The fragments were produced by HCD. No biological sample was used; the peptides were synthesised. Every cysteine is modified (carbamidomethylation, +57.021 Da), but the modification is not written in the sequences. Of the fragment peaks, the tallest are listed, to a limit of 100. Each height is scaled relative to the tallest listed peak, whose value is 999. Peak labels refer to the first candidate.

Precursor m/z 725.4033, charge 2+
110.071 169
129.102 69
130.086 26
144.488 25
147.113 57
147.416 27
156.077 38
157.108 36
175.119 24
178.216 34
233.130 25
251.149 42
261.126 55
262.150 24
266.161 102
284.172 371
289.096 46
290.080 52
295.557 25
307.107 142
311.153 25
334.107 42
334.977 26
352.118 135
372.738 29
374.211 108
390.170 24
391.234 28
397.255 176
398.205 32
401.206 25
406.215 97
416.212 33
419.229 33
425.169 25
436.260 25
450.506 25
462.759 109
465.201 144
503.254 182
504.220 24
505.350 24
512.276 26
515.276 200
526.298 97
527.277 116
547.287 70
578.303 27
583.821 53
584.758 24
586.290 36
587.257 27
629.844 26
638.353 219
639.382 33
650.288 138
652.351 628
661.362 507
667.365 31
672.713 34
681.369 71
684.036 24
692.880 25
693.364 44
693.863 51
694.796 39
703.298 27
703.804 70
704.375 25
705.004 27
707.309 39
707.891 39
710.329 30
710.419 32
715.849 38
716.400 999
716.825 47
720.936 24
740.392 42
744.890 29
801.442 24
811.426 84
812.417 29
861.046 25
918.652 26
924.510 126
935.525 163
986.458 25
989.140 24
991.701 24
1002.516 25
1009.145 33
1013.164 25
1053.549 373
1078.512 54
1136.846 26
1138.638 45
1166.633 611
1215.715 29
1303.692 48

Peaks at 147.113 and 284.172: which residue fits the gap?
The two peaks differ by 137.059; this matches histidine (H), residue mass 137.059.

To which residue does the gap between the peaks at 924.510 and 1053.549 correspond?
The gap comes to 129.039. The residue that fits is glutamate (E), residue mass 129.043.

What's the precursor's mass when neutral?
1448.792 Da, where the mass equals 2 times (m/z − 1.00728).

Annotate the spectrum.
- y1, 147.11
- y2, 284.17
- y3, 397.26
- y4, 526.30
- y5, 639.38
- y6, 710.42
- y8, 935.53
- b3, 416.21
- b4, 515.28
- b6, 740.39
- b7, 811.43
- b7++, 406.22
- b8, 924.51
- b8++, 462.76
- b9, 1053.55
- b9++, 527.28
- b10, 1166.63
- b10++, 583.82
- b11, 1303.69
- b11++, 652.35
- y1-H2O, 129.10
- y1-NH3, 130.09
- y2-H2O, 266.16
- y11-H2O++, 638.35
- a10, 1138.64
- parent-H2O++, 716.40
- internal LH, 251.15
- H immonium, 110.07

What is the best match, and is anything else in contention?
  RCVVPQAIELHK, 0.99